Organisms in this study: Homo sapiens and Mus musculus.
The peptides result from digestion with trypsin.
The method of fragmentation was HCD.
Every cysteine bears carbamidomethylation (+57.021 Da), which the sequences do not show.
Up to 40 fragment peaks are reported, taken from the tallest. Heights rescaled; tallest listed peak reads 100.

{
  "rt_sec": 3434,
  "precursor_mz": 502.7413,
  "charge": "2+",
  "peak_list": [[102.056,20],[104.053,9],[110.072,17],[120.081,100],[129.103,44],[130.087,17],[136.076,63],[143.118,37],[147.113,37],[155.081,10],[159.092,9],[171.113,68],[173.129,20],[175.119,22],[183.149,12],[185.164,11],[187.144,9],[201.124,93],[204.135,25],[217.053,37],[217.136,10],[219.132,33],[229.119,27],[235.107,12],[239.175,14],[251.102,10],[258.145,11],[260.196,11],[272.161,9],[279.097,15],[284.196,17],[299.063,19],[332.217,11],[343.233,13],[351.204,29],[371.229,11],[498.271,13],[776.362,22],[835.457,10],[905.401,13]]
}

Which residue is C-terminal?
K = lysine.

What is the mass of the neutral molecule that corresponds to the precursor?
Neutral mass = 2 × (m/z − 1.00728) = 1003.468 Da.

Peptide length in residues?
Number of residues: 8.

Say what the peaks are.
102.056 is imm. E | 120.081 is imm. F | 129.103 is y1-18 | 130.087 is y1-17 | 136.076 is imm. Y | 147.113 is y1 | 201.124 is a2 | 204.135 is y2 | 229.119 is b2 | 251.102 is internal-DY-28 | 279.097 is internal-DY | 351.204 is y3 | 498.271 is y4 | 776.362 is y6 | 905.401 is y7

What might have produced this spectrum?
VEDYFFGK
ID confidence: 0.99

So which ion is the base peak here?
That's imm. F at m/z 120.081, in other words the immonium ion of phenylalanine.

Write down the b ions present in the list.
b2.

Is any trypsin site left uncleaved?
None were missed.